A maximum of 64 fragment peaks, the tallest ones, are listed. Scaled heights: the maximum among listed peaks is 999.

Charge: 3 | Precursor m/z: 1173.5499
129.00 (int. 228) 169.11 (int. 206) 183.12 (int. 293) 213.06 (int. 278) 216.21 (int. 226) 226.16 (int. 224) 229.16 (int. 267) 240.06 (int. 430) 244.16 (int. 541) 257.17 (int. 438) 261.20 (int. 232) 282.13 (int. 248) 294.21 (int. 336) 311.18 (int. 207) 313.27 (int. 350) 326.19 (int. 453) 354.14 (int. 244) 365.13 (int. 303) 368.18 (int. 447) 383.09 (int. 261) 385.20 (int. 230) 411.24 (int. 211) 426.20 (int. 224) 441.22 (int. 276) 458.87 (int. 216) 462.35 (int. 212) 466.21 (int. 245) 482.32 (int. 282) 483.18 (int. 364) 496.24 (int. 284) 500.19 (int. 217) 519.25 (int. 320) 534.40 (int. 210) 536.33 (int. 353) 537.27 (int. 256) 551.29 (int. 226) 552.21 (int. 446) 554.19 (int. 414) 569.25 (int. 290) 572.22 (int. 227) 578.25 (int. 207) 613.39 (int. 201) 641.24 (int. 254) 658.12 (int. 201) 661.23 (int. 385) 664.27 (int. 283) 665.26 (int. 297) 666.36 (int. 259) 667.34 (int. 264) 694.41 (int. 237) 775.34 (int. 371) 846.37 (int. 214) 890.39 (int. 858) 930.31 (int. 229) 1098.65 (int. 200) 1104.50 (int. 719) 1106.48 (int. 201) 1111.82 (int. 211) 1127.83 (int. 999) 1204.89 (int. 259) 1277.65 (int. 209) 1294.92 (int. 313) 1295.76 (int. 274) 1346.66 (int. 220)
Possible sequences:
  QQQDSIPDLIDLDDSTSTTNNITIDNGNNDNK, 0.90
Molecular formula: C141H228N42O63; Mass error: +10.0 ppm; Matched intensity: 30%; Backbone bonds with an ion: 8 of 31; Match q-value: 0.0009; Organism: Saccharomyces cerevisiae; Precursor neutral mass: 3517.628 Da; Order taken from the database: S5-I22, T23-I24, G27-D30, N31-K32
Assigned peaks:
129.00 (int. 228)(?) 169.11 (int. 206)(?) 183.12 (int. 293)(?) 213.06 (int. 278)(?) 216.21 (int. 226)(?) 226.16 (int. 224)(?) 229.16 (int. 267)(a2) 240.06 (int. 430)(b2-NH3) 244.16 (int. 541)(y2-NH3) 257.17 (int. 438)(b2) 261.20 (int. 232)(y2) 282.13 (int. 248)(?) 294.21 (int. 336)(?) 311.18 (int. 207)(?) 313.27 (int. 350)(?) 326.19 (int. 453)(?) 354.14 (int. 244)(?) 365.13 (int. 303)(?) 368.18 (int. 447)(b3-NH3) 383.09 (int. 261)(?) 385.20 (int. 230)(b3) 411.24 (int. 211)(?) 426.20 (int. 224)(?) 441.22 (int. 276)(?) 458.87 (int. 216)(?) 462.35 (int. 212)(?) 466.21 (int. 245)(?) 482.32 (int. 282)(?) 483.18 (int. 364)(b4-NH3) 496.24 (int. 284)(?) 500.19 (int. 217)(b4) 519.25 (int. 320)(?) 534.40 (int. 210)(?) 536.33 (int. 353)(?) 537.27 (int. 256)(?) 551.29 (int. 226)(?) 552.21 (int. 446)(?) 554.19 (int. 414)(?) 569.25 (int. 290)(b5-H2O) 572.22 (int. 227)(?) 578.25 (int. 207)(?) 613.39 (int. 201)(?) 641.24 (int. 254)(?) 658.12 (int. 201)(?) 661.23 (int. 385)(y6) 664.27 (int. 283)(?) 665.26 (int. 297)(?) 666.36 (int. 259)(?) 667.34 (int. 264)(?) 694.41 (int. 237)(?) 775.34 (int. 371)(y7) 846.37 (int. 214)(?) 890.39 (int. 858)(y8) 930.31 (int. 229)(?) 1098.65 (int. 200)(?) 1104.50 (int. 719)(y10) 1106.48 (int. 201)(?) 1111.82 (int. 211)(?) 1127.83 (int. 999)(?) 1204.89 (int. 259)(?) 1277.65 (int. 209)(?) 1294.92 (int. 313)(?) 1295.76 (int. 274)(?) 1346.66 (int. 220)(?)

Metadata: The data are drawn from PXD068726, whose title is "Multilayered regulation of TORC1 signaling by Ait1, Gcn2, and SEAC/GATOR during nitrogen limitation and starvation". The origin of the sample is Saccharomyces cerevisiae. The protein sample was treated with trypsin for digestion. MS instrument: Orbitrap Fusion Lumos. Expect fragment mass errors of up to 0.5 m/z.